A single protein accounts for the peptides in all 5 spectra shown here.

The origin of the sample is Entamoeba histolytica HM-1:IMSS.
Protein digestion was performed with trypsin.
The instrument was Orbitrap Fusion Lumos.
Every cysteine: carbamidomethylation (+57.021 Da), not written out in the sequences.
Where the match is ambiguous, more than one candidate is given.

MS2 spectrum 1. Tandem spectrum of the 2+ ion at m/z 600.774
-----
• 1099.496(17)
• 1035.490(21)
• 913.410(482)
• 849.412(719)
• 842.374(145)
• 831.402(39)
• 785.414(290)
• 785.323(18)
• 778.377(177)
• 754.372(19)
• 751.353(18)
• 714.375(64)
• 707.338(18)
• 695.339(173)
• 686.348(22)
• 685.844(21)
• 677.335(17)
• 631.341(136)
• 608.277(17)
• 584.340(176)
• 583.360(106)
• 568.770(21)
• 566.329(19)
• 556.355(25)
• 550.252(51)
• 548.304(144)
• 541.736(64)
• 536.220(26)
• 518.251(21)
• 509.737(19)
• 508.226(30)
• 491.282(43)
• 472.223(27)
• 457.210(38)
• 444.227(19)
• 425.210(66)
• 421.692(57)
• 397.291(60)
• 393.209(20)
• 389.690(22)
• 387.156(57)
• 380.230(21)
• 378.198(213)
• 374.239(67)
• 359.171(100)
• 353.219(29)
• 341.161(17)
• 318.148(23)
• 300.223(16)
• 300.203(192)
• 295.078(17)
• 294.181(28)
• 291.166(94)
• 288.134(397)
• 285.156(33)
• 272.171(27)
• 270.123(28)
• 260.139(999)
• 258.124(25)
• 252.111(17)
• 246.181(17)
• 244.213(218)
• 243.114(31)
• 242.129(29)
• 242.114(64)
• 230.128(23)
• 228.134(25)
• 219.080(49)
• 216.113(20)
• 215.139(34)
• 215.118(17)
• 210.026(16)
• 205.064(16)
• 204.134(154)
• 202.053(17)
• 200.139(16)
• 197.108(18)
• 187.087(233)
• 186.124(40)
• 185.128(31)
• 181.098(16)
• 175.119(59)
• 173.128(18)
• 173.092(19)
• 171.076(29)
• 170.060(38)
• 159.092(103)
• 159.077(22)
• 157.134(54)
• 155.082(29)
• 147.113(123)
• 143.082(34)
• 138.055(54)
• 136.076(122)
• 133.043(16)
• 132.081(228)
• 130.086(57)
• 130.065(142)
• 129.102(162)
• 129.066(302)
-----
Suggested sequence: TWAM[Oxidation]M[Oxidation]GLSSGK
Posterior probability: 0.99
What each peak is: 147.113 y1, 204.134 y2, 291.166 y3, 378.198 y4, 491.282 y5, 548.304 y6, 695.339 y7, 842.374 y8, 421.692 y8^2, 913.410 y9, 457.210 y9^2, 1099.496 y10, 550.252 y10^2, 288.134 b2, 359.171 b3, 129.102 y1-H2O, 130.086 y1-NH3, 186.124 y2-H2O, 631.341 y7-CH4SO, 677.335 y7-H2O, 778.377 y8-CH4SO, 389.690 y8-CH4SO^2, 849.412 y9-CH4SO, 425.210 y9-CH4SO^2, 1035.490 y10-CH4SO, 518.251 y10-CH4SO^2, 541.736 y10-NH3^2, 270.123 b2-H2O, 341.161 b3-H2O, 260.139 a2, 568.770 p-CH4SO^2, 205.064 internal M[Oxidation]G, 219.080 internal AM[Oxidation], 230.128 internal WA-CO, 258.124 internal WA, 295.078 internal M[Oxidation]M[Oxidation], 318.148 internal M[Oxidation]GL, 159.092 imm(W)

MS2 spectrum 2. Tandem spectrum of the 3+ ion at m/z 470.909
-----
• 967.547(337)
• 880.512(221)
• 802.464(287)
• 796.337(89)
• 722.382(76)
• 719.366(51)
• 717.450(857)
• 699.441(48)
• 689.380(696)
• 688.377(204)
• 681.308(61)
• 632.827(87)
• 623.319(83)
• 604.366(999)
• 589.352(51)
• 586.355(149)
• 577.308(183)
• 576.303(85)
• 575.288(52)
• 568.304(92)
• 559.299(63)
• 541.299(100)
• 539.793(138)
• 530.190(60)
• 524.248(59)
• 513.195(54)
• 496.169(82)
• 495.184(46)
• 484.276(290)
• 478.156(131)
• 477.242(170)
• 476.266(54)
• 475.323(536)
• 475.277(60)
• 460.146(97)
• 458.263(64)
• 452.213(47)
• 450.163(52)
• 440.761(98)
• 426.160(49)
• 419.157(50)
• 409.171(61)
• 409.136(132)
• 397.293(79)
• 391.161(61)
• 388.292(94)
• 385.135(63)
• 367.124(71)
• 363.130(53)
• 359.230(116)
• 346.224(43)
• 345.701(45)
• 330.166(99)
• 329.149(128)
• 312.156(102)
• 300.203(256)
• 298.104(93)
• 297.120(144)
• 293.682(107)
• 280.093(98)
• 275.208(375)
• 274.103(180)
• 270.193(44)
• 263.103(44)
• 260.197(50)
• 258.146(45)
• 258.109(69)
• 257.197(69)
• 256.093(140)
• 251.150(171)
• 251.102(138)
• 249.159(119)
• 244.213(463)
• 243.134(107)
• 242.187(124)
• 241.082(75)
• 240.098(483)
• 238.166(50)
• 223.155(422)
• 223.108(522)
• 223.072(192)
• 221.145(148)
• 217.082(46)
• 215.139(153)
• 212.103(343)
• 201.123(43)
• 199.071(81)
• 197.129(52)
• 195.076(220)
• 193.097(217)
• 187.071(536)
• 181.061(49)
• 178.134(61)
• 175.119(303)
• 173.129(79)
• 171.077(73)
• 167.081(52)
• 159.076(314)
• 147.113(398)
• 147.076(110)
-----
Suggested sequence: EQGESYLESLKK
Posterior probability: 0.99
What each peak is: 147.113 y1, 275.208 y2, 388.292 y3, 475.323 y4, 238.166 y4^2, 604.366 y5, 717.450 y6, 359.230 y6^2, 880.512 y7, 440.761 y7^2, 967.547 y8, 484.276 y8^2, 577.308 y10^2, 258.109 b2, 257.197 y2-H2O, 586.355 y5-H2O, 293.682 y5-H2O^2, 699.441 y6-H2O, 539.793 y9-H2O^2, 568.304 y10-H2O^2, 632.827 y11-NH3^2, 240.098 b2-H2O, 241.082 b2-NH3, 297.120 b3-H2O, 298.104 b3-NH3, 426.160 b4-H2O, 513.195 b5-H2O, 256.093 internal GES-H2O, 274.103 internal GES, 312.156 internal LES-H2O, 330.166 internal LES, 458.263 internal ESLK

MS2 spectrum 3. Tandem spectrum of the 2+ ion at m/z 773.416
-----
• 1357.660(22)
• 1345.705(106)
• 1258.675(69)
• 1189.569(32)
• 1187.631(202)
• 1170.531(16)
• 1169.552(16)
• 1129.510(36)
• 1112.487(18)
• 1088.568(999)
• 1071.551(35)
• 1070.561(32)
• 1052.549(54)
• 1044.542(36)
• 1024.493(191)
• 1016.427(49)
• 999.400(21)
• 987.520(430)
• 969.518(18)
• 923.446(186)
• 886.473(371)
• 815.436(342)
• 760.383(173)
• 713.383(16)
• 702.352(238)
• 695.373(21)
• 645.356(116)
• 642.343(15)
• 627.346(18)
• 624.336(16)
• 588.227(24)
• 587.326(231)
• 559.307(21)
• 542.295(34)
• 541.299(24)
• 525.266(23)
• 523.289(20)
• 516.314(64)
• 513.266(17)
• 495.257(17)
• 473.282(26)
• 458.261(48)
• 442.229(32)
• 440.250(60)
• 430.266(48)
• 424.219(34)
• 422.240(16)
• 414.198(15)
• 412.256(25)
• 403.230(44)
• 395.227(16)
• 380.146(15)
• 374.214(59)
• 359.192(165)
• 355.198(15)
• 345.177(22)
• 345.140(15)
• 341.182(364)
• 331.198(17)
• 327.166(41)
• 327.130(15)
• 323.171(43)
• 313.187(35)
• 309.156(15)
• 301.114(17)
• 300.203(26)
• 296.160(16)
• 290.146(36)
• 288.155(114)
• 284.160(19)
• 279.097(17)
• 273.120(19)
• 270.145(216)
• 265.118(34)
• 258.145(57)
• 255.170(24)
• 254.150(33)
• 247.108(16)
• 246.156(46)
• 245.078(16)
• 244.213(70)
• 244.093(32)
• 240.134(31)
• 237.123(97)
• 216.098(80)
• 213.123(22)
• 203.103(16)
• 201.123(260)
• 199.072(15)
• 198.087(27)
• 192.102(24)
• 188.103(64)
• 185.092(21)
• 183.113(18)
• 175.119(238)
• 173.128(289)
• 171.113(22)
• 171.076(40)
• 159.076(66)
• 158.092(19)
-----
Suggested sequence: SLSAVTTALDNVQAR
Posterior probability: 0.99
What each peak is: 175.119 y1, 246.156 y2, 374.214 y3, 473.282 y4, 587.326 y5, 702.352 y6, 815.436 y7, 886.473 y8, 987.520 y9, 1088.568 y10, 1187.631 y11, 1258.675 y12, 1345.705 y13, 201.123 b2, 288.155 b3, 359.192 b4, 458.261 b5, 559.307 b6, 158.092 y1-NH3, 969.518 y9-H2O, 1070.561 y10-H2O, 1071.551 y10-NH3, 183.113 b2-H2O, 270.145 b3-H2O, 341.182 b4-H2O, 440.250 b5-H2O, 541.299 b6-H2O, 642.343 b7-H2O, 713.383 b8-H2O, 173.128 a2, 331.198 a4, 430.266 a5, 159.076 internal SA, 171.113 internal AV, 185.092 internal TT-H2O, 203.103 internal TT, 240.134 internal SAV-H2O, 258.145 internal SAV, 414.198 internal ALDN, 442.229 internal LDNV
Further peaks fit a co-eluting peptide: NTENEKNEGLYTYDELLDR (3+), giving 216.098 b2, 290.146 y2, 345.140 b3, 403.230 y3, 516.314 y4, 588.227 b5, 645.356 y5, 760.383 y6, 923.446 y7, 1016.427 b9, 1024.493 y8, 1129.510 b10, 1357.660 y11

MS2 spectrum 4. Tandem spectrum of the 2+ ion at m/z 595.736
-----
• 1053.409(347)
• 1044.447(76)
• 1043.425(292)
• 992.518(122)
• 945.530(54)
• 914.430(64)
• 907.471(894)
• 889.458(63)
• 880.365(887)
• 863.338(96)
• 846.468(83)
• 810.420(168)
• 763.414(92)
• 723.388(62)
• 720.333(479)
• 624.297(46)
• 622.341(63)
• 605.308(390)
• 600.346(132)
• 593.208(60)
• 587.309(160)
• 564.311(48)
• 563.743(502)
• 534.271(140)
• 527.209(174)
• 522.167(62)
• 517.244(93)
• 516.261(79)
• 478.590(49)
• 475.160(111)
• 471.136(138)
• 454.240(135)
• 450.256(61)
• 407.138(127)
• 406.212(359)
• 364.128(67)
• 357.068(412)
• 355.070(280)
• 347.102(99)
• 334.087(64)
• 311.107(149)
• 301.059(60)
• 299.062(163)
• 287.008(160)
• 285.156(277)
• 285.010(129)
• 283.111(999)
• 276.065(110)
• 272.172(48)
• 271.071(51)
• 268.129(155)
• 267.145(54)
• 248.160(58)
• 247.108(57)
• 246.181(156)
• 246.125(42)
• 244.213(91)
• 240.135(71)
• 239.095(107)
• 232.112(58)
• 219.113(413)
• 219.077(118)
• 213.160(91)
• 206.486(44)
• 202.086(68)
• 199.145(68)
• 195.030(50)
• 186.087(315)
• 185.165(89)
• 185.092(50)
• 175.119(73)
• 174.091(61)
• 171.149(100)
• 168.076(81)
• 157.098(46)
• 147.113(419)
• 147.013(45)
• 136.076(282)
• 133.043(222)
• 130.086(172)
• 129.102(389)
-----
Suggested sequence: M[Oxidation]YCDAQCVK
Posterior probability: 0.99
What each peak is: 147.113 y1, 246.181 y2, 406.212 y3, 534.271 y4, 605.308 y5, 720.333 y6, 880.365 y7, 1043.425 y8, 311.107 b2, 471.136 b3, 129.102 y1-H2O, 130.086 y1-NH3, 516.261 y4-H2O, 517.244 y4-NH3, 863.338 y7-NH3, 247.108 b2-CH4SO, 407.138 b3-CH4SO, 522.167 b4-CH4SO, 283.111 a2, 347.102 internal CDA, 475.160 internal CDAQ, 133.043 imm(C(cam)), 136.076 imm(Y)
Further peaks fit a co-eluting peptide: QGVPSTTATTTK (2+), giving 186.087 b2, 248.160 y2, 285.156 b3, 450.256 y4, 622.341 y6, 723.388 y7, 810.420 y8, 907.471 y9

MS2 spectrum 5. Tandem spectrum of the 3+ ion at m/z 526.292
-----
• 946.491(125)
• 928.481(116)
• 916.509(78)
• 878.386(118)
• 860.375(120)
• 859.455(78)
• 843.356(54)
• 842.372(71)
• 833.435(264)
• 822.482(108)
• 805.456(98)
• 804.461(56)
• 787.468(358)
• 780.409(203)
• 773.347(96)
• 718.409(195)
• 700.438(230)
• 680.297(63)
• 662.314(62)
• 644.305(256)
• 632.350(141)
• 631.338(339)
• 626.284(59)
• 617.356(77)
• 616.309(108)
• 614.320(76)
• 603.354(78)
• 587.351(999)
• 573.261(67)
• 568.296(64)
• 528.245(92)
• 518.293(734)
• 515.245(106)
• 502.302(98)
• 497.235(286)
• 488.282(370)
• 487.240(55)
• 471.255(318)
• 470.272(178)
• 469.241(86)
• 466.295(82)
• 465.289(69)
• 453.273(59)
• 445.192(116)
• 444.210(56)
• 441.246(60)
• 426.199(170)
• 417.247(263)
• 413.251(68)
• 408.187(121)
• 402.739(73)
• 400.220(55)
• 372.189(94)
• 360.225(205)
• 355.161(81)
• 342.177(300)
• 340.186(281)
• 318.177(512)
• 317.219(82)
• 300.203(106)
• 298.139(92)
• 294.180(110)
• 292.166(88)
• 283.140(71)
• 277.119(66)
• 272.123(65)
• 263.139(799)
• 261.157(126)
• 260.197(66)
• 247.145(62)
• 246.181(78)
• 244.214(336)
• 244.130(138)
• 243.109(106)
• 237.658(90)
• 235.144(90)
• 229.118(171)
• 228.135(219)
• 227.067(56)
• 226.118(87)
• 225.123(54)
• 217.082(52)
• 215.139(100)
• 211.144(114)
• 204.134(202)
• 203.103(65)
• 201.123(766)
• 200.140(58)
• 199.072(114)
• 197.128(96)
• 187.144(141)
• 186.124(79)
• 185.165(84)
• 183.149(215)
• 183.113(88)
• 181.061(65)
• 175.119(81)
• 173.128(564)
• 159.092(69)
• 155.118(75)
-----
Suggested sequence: KYPIEIDSITVGNK
Posterior probability: 0.99
What each peak is: 261.157 y2, 318.177 y3, 417.247 y4, 518.293 y5, 718.409 y7, 833.435 y8, 292.166 b2, 502.302 b4, 859.455 b7, 946.491 b8, 244.130 y2-NH3, 400.220 y4-NH3, 372.189 b3-NH3, 614.320 b5-NH3, 928.481 b8-H2O, 340.186 internal PIE, 445.192 internal EIDS, 453.273 internal PIEI, 568.296 internal PIEID

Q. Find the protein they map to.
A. Ubiquitin-activating enzyme, putative (EHI_020270, C4M7T9).

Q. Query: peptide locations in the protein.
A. TWAMMGLSSGK (435-445), SLSAVTTALDNVQAR (515-529), MYCDAQCVK (530-538), EQGESYLESLKK (618-629), KYPIEIDSITVGNK (909-922).

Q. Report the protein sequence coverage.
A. The protein has 984 residues and they cover 61 of them (6%).